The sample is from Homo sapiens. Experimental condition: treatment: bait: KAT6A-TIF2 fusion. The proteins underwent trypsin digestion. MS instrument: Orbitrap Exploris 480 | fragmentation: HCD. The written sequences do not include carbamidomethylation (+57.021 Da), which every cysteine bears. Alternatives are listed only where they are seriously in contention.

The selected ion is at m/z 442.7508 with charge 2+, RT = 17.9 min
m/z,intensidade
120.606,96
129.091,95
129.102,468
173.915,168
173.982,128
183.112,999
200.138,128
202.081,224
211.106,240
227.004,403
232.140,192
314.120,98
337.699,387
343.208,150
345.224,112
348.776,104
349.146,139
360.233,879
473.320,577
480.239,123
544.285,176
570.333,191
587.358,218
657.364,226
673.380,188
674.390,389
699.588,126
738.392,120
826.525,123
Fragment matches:
y3: 360.233
y4: 473.320
y5: 587.358
y6: 674.390
y6++: 337.699
b2: 211.106
b7: 738.392
y1-H2O: 129.102
y3-NH3: 343.208
y5-NH3: 570.333
y6-NH3: 657.364
a2: 183.112
internal-SN: 202.081
Assignment: (-17.03)-QVSNIGRK
P(correct): 99%
Explained intensity: 68% | Bonds covered: 5 of 7 | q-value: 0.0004 | From protein: Probable ATP-dependent RNA helicase DDX41 (DDX41, Q9UJV9) | Residues: 605-612 | Protein's organism: Homo sapiens | Residues whose order the peaks leave open: Q1-V2, G6-R7